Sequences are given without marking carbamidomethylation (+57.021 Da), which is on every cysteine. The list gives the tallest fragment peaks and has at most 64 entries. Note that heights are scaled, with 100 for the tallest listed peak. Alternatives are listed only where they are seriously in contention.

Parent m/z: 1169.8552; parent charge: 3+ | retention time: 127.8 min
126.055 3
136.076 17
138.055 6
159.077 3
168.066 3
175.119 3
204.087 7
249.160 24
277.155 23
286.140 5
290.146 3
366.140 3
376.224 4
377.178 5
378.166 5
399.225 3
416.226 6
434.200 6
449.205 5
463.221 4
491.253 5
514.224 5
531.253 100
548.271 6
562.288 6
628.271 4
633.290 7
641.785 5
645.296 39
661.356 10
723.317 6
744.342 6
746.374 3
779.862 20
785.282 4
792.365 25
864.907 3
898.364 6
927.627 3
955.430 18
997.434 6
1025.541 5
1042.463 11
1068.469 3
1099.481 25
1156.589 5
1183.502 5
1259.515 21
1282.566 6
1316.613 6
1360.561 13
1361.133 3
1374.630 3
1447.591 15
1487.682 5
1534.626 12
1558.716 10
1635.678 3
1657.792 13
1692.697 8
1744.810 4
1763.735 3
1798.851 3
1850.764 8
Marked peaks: {"y2": 290.146, "y3": 377.178, "y4": 434.200, "y5": 531.253, "y6": 645.296, "y7": 792.365, "y8": 955.430, "y9": 1042.463, "y10": 1099.481, "y11": 1259.515, "y12": 1360.561, "y13": 1447.591, "y14": 1534.626, "y15": 1635.678, "y16": 1692.697, "y17": 1763.735, "y18": 1850.764, "b2": 277.155, "b3": 376.224, "b4": 491.253, "b5": 562.288, "b6": 661.356, "b9": 1025.541, "b10": 1156.589, "b11": 1316.613, "b13": 1487.682, "b13++": 744.342, "b14": 1558.716, "b14++": 779.862, "b15": 1657.792, "b16": 1744.810, "y5-NH3": 514.224, "y6-NH3": 628.271, "a2": 249.160, "internal-SA": 159.077, "internal-VDA": 286.140, "internal-YVD": 378.166, "internal-DAVI": 399.225, "internal-YVDA": 449.205, "immonium Y": 136.076}
Proposed peptides:
- IYVDAVINHMCGNAVSAGTSSTCGSYFNPGSRD [secure, 99%]
Modifications: only the fixed ones | Calculated mass: 3506.5289 Da | Precursor error: +4.2 ppm | Bonds covered: 27 of 32 | Precursor neutral mass: 3506.544 Da | Residues the ladder does not order: I1-Y2, I7-H9, G12-N13, R32-D33

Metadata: Biological source: Homo sapiens. Conditions of this sample: material: stimulated saliva; extract: LysC and trypsin digest; method: nano-LC C18 reversed phase, Q Exactive HF, top12 DDA HCD. Spectra were acquired by HCD fragmentation.